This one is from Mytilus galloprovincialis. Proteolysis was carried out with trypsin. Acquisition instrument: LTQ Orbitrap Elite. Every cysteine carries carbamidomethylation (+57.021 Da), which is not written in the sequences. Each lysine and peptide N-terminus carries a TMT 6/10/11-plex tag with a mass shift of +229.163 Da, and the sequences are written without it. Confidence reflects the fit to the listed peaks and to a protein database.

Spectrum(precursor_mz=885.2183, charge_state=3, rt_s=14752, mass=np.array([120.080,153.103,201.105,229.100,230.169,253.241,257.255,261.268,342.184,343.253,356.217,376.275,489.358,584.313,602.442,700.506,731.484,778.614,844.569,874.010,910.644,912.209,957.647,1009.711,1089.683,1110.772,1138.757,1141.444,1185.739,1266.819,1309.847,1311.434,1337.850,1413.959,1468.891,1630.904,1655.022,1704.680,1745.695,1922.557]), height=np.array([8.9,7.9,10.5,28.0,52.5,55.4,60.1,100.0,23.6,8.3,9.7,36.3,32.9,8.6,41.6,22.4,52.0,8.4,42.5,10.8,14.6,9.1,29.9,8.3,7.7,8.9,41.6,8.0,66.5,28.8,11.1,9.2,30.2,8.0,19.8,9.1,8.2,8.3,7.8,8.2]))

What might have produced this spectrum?
LKPIVEQAMPMLIELLK
Probability correct: 99%
Close rivals: none found

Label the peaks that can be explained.
201.105 [int. MP-CO], 229.100 [int. MP], 230.169 [whole tag], 342.184 [int. PML], 343.253 [b1+], 356.217 [int. LIE], 376.275 [y1+], 489.358 [y2+], 584.313 [int. PMLIE], 602.442 [y3+], 700.506 [b2+], 731.484 [y4+], 844.569 [y5+], 910.644 [b4+], 957.647 [y6+], 1009.711 [b5+], 1138.757 [b6+], 1185.739 [y8+], 1266.819 [b7+], 1337.850 [b8+], 1468.891 [b9+]

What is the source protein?
Importin N-terminal domain-containing protein (MGAL_10B008018, A0A8B6EVV6), residues 409 to 425.

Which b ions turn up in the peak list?
b1, b2, b4, b5, b6, b7, b8 and b9.

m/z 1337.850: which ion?
You are looking at b8+ at m/z 1337.850, which corresponds to the first 8 residues (LKPIVEQA), charge 1+.